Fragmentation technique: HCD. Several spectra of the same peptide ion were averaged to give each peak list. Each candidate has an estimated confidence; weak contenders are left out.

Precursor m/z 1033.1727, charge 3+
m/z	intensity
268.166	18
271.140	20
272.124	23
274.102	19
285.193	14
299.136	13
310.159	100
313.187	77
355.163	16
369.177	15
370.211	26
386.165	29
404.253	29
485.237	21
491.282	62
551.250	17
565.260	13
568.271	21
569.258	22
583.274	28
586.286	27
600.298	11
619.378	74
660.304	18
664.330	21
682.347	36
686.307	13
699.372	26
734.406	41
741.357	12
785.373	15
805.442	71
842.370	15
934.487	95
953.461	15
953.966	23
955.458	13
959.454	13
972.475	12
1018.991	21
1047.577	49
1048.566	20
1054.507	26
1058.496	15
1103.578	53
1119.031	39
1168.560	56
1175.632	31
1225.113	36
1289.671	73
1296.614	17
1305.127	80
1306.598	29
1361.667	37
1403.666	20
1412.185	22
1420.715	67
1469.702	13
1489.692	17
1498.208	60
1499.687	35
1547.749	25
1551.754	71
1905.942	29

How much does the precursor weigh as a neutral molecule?
3096.496 Da, obtained as 3 × (m/z − 1.00728).

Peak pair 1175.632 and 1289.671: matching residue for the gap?
The match is asparagine (N): gap 114.039, residue mass 114.043.

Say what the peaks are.
y4 = 404.253, y5 +S = 491.282, y6 +K = 619.378, y7 +D = 734.406, y8 +A = 805.442, y9 +E = 934.487, y10 +I = 1047.577, y11 +Q = 1175.632, y12 +N = 1289.671, y13 +M = 1420.715, y14 +M = 1551.754, b3 +VNV = 313.187, b4 +G = 370.211, b5 +D = 485.237, b6 +T = 586.286, b7 +L = 699.372, b9 +C(+57.02)I = 972.475, b6-H2O = 568.271, b6-NH3 = 569.258, b7-NH3 = 682.347, b8-NH3 = 842.370, b9-NH3 = 955.458, a3 = 285.193, internal NVG = 271.140, internal VGD = 272.124, internal GDT = 274.102, internal NVGD = 386.165, y10 iso1 = 1048.566

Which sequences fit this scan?
VNVGDTLC(+57.02)IVEAM(+15.99)KMMNQIEADKSGTVK, 90% / VNVGDTLC(+57.02)IVEAMKM(+15.99)MNQIEADKSGTVK, 5%

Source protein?
Biotin carboxyl carrier protein of acetyl-CoA carboxylase (accB, P0ABD8), residues 109 to 136.